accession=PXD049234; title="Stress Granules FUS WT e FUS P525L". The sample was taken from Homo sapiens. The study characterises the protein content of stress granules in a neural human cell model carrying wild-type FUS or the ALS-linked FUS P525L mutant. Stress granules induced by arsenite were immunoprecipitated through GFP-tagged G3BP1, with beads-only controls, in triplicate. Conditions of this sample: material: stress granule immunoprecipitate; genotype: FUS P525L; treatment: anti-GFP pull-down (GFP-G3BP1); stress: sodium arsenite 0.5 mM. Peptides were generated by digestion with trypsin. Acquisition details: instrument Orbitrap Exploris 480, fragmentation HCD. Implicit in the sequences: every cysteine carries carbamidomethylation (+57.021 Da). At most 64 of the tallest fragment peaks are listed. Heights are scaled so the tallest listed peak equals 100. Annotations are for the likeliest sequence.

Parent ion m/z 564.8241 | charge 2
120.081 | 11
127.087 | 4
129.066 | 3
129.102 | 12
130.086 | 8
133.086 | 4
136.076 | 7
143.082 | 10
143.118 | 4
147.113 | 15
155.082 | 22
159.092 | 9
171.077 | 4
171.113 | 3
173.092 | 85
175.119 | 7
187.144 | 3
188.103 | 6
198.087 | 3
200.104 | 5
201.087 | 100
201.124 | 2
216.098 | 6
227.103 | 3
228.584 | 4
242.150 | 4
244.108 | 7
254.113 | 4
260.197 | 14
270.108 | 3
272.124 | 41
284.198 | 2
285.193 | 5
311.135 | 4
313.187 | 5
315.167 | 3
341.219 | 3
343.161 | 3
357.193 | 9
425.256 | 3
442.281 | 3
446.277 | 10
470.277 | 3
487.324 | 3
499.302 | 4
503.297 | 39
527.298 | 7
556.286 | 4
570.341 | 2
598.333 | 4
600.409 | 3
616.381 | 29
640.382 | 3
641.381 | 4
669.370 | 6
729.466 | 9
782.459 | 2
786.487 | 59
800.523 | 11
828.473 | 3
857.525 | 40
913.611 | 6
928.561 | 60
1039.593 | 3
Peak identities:
129.07: AG internal
129.10: y(1)-H2O
130.09: y(1)-NH3
143.08: AA internal
143.12: GL-CO internal
147.11: y(1)
159.09: immonium W
171.11: GL internal
173.09: a(2)
200.10: AAG internal
201.09: b(2)
242.15: AGL internal
244.11: GW internal
254.11: b(3)-H2O
260.20: y(2)
272.12: b(3)
284.20: GLI internal
313.19: AAGL internal
315.17: a(4)
341.22: GLIG internal
343.16: b(4)
357.19: IGW internal
446.28: y(3)
470.28: LIGW internal
503.30: y(4)
616.38: y(5)
729.47: y(6)
786.49: y(7)
857.53: y(8)
928.56: y(9)
1039.59: y(10)-H2O
Suggested sequence: AEAAGLIGWLK (0.99)
Modifications: none
Calculated mass: 1127.6339 Da
Precursor mass error: -0.2 ppm
Explained intensity: 78%
Bonds covered: 9 of 10
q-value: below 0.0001
Protein match: Nucleolar pre-ribosomal-associated protein 1 (URB1, O60287)
Organism: Homo sapiens
Measured neutral mass: 1127.634 Da
Order taken from the database: A1-E2